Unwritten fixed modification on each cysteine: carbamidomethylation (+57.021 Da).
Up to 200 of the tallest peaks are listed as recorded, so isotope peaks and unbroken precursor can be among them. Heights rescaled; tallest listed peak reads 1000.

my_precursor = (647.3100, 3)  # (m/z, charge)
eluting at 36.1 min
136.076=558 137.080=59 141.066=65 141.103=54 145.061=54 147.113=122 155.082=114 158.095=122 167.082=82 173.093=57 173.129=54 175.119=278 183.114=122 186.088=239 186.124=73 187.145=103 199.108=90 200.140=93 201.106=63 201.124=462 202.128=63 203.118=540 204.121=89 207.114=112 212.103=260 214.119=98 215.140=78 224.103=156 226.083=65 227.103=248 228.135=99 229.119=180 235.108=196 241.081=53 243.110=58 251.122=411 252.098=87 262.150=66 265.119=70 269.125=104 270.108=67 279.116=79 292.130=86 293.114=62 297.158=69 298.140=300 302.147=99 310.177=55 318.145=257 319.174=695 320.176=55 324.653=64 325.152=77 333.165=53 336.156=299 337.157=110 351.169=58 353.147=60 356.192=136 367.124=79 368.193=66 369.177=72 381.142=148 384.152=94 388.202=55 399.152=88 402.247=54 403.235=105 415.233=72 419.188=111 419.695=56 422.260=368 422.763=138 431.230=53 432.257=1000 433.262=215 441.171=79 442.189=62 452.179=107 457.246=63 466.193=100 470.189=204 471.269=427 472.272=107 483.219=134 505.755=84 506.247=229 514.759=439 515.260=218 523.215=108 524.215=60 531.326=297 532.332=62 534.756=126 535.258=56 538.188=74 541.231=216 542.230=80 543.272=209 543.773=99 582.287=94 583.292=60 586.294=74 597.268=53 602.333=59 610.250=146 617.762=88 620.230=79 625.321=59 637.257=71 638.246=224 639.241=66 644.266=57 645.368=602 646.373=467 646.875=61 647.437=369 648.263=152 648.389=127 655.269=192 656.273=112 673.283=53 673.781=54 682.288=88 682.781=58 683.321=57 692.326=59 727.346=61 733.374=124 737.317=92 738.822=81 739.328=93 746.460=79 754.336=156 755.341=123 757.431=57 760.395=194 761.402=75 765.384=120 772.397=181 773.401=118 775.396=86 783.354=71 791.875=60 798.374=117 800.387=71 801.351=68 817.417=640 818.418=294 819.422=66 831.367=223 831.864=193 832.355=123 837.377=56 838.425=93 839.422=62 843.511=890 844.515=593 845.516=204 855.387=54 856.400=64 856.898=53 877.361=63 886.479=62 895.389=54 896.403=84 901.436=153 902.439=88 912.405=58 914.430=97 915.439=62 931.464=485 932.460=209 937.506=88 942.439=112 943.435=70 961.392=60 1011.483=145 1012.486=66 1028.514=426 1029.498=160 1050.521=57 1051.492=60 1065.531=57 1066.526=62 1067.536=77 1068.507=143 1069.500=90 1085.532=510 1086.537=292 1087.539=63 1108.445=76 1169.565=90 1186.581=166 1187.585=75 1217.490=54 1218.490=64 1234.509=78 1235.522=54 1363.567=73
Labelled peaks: 145.061 a2, 155.082 int. GP, 158.095 y1-NH3, 173.129 int. VT-CO, 175.119 y1, 183.114 int. VT-H2O, 186.088 int. AN, 186.124 int. NV-CO, 199.108 int. PE-CO, 201.124 int. VT, 202.128 int. VT M+1, 212.103 int. PN, 214.119 int. NV, 227.103 int. PE, 252.098 b3-H2O, 262.150 y2, 269.125 int. GPN, 270.108 b3, 298.140 int. PEA, 302.147 y3-NH3, 319.174 y3, 320.176 y3 M+1, 356.192 int. AANV, 369.177 int. PEAA, 381.142 b4-H2O, 384.152 int. PNGD, 399.152 b4, 415.233 y4-NH3, 432.257 y4, 433.262 y4 M+1, 452.179 b5-H2O, 470.189 b5, 483.219 int. PEAAN, 505.755 y10-H2O++, 506.247 y10-NH3++, 514.759 y10++, 515.260 y10++ M+1, 523.215 b6-H2O, 524.215 b6-H2O M+1, 531.326 y5, 532.332 y5 M+1, 534.756 y11-NH3++, 535.258 y11-NH3++ M+1, 541.231 b6, 542.230 b6 M+1, 543.272 y11++, 543.773 y11++ M+1, 582.287 int. PEAANV, 583.292 int. PEAANV M+1, 597.268 int. PNGDNV, 637.257 b7-H2O, 638.246 b7-NH3, 645.368 y6, 646.373 y6 M+1, 655.269 b7, 656.273 b7 M+1, 737.317 b8-NH3, 754.336 b8, 755.341 b8 M+1, 760.395 y7, 761.402 y7 M+1, 800.387 y8-NH3, 817.417 y8, 818.418 y8 M+1, 819.422 y8 M+2, 837.377 b9-H2O, 855.387 b9, 895.389 b10-NH3, 912.405 b10, 914.430 y9-NH3, 915.439 y9-NH3 M+1, 931.464 y9, 932.460 y9 M+1, 1011.483 y10-NH3, 1012.486 y10-NH3 M+1, 1028.514 y10, 1068.507 y11-NH3, 1085.532 y11, 1086.537 y11 M+1, 1087.539 y11 M+2, 1169.565 y12-NH3, 1186.581 y12, 1187.585 y12 M+1
Hits:
  N(deam)GPEAANVTGPNGDNVIGSR, good
PTMs: deamidation on N1
Molecular formula: C78H126N26O32
Explained intensity: 52%
Bond coverage: 17 of 19
Measured neutral mass: 1938.908 Da
Residues whose order the peaks leave open: N1-P3

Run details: Digestion of the proteins employed trypsin. These are HCD spectra.